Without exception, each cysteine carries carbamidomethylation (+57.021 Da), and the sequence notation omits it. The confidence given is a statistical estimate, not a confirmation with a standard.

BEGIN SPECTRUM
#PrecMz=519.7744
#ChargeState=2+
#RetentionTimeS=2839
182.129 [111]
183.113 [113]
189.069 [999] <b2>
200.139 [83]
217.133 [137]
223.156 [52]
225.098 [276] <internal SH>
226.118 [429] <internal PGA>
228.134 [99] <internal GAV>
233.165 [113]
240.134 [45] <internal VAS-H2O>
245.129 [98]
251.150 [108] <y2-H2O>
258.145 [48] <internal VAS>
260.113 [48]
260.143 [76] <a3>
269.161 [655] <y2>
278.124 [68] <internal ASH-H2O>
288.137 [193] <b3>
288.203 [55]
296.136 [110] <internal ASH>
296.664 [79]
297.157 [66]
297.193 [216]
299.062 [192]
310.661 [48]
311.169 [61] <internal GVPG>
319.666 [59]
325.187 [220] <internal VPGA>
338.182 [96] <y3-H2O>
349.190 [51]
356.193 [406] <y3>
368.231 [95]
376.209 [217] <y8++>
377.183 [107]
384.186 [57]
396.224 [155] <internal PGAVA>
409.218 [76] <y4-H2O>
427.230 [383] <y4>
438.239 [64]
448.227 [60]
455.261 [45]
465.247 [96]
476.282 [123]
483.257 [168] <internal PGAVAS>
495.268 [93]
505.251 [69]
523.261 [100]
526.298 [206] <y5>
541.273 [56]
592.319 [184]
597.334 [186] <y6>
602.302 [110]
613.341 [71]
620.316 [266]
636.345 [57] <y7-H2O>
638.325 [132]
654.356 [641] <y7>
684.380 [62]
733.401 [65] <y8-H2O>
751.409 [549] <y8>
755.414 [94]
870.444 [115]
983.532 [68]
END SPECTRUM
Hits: {"MGVPGAVASHL": "almost certain"}
Monoisotopic mass: 1037.5328 Da; Mass error: +1.4 ppm; Matched intensity: 65%; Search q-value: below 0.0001

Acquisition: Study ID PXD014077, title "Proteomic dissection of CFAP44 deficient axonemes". Origin (species): Leishmania mexicana MHOM/GT/2001/U1103. Sample details: strain: MHOM/GT/2001/U1103 Cas9 T7; material: flagellar skeletons (axonemes) of promastigotes; genotype: parental (Cas9 T7); extract: detergent- and salt-insoluble flagellar skeleton fraction. Enzyme used for proteolysis: trypsin. MS/MS on Q Exactive, fragmentation by HCD.